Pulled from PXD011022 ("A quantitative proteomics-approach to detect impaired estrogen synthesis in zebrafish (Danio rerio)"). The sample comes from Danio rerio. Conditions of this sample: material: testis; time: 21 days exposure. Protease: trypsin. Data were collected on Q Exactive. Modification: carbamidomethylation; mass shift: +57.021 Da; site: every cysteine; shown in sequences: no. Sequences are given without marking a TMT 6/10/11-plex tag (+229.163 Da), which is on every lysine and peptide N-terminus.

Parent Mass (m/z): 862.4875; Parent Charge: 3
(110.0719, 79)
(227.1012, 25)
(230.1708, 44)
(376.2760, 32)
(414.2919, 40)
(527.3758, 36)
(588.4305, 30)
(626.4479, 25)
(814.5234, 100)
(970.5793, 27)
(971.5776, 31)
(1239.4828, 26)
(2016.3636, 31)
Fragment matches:
  376.2760 y1 +K
  588.4305 y3 +LV
  814.5234 y5 +PE
  414.2919 b2 +LA
  527.3758 b3 +L
  626.4479 b4 +V
  970.5793 b8
  227.1012 int(PE)
  110.0719 imm H
  230.1708 tag ion
  971.5776 b8 iso1
Top hit: LALVTGGEITSTFDHPELVK - good, 90%
Chemical formula: C112[13C]8H195N25[15N]2O35
Calculated monoisotopic mass: 2584.4518 Da
Intensity explained: 89%
Bonds covered: 7 of 19
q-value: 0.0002
Neutral mass: 2584.441 Da
Order not fixed by the main ion series: L1-A2, T5-E8, I9-H15, P16-E17, L18-V19